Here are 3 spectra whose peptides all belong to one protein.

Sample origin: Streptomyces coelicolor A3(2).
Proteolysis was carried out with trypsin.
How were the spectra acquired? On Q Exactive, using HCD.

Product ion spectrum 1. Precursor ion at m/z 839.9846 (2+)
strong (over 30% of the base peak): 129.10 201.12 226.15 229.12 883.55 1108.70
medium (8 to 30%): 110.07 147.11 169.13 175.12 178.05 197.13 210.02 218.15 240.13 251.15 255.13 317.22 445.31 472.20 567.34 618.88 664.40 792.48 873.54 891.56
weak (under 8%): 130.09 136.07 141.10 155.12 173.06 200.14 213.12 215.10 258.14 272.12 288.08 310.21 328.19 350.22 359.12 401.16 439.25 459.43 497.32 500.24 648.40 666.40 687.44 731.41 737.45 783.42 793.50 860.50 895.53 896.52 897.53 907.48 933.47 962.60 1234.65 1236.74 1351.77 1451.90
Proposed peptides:
1. DLVDGAPKPVLEKVAK	0.99
Identified fragments: {"y1-H2O": 129.10, "y1-NH3": 130.09, "y1": 147.11, "y2-H2O": 200.14, "a2": 201.12, "y2": 218.15, "b2": 229.12, "internal VDG": 272.12, "internal PVL": 310.21, "y3": 317.22, "b3": 328.19, "internal PVLE": 439.25, "y4": 445.31, "y9-H2O^2+": 497.32, "b5": 500.24, "internal PVLEK": 567.34, "y12^2+": 618.88, "internal PKPVLE": 664.40, "y6": 687.44, "b14^2+": 731.41, "y8": 883.55, "y10": 1108.70}

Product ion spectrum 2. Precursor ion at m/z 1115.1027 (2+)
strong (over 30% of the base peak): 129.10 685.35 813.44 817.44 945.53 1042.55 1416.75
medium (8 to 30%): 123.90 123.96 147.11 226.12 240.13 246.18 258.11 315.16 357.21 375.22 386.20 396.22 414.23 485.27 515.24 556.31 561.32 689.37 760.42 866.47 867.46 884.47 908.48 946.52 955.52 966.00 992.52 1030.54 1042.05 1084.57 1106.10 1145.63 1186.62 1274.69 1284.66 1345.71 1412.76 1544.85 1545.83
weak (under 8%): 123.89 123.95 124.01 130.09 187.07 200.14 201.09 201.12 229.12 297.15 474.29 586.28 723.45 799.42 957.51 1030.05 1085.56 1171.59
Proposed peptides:
1. VAKDAAEKAAESLKGAGASVEVK	0.99
Identified fragments: {"y1-H2O": 129.10, "y1-NH3": 130.09, "y1": 147.11, "internal DA": 187.07, "internal AK": 200.14, "internal AE": 201.09, "internal SL": 201.12, "internal VE": 229.12, "y2": 246.18, "internal DAA": 258.11, "internal AKD": 315.16, "y3-H2O": 357.21, "y3": 375.22, "internal AKDA": 386.20, "b4-H2O": 396.22, "b4": 414.23, "y4": 474.29, "b5": 485.27, "b6": 556.31, "y5": 561.32, "b7": 685.35, "y7": 689.37, "y8": 760.42, "b17^2+": 799.42, "b8": 813.44, "y9": 817.44, "b9-H2O": 866.47, "b9-NH3": 867.46, "b9": 884.47, "y19^2+": 908.48, "y10": 945.53, "b10": 955.52, "y20^2+": 966.00, "b21^2+": 992.52, "y21^2+": 1030.05, "b22^2+": 1042.05, "b22^2+ M+1": 1042.55, "b11": 1084.57, "precursor-H2O^2+": 1106.10, "y12": 1145.63, "b12": 1171.59, "y13": 1274.69, "b13": 1284.66, "y14": 1345.71, "b14": 1412.76, "y15": 1416.75, "y16": 1544.85}

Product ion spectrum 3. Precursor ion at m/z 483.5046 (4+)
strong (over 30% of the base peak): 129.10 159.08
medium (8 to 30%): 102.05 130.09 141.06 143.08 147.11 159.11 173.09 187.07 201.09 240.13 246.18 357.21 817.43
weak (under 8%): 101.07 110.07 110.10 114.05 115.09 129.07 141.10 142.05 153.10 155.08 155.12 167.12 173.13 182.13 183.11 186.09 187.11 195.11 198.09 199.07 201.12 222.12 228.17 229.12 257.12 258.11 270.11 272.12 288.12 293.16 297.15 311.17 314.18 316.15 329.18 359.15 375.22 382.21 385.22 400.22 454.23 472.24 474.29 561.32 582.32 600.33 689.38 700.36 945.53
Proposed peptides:
1. DAAEKAAESLKGAGASVEVK	0.99
Identified fragments: {"immonium E": 102.05, "y1-H2O": 129.10, "y1-NH3": 130.09, "y1": 147.11, "a2": 159.08, "internal GAG": 186.09, "b2": 187.07, "y2-H2O": 228.17, "y2": 246.18, "internal GAGA": 257.12, "b3": 258.11, "internal AES-H2O": 270.11, "internal AAE": 272.12, "internal AES": 288.12, "internal AEK-H2O": 311.17, "internal KGAG": 314.18, "internal SVE": 316.15, "internal AEK": 329.18, "y3-H2O": 357.21, "internal AAES": 359.15, "y3": 375.22, "y9-H2O^2+": 400.22, "y4": 474.29, "y5": 561.32, "y18^3+": 582.32, "y7": 689.38, "y9": 817.43, "y10": 945.53}

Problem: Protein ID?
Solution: Large ribosomal subunit protein bL12 (rplL, P41102).

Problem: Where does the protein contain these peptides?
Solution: DLVDGAPKPVLEKVAK (92-107), VAKDAAEKAAESLKGAGASVEVK (105-127), DAAEKAAESLKGAGASVEVK (108-127).

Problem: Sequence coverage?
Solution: Coverage by residue: 36 of 127 (28%).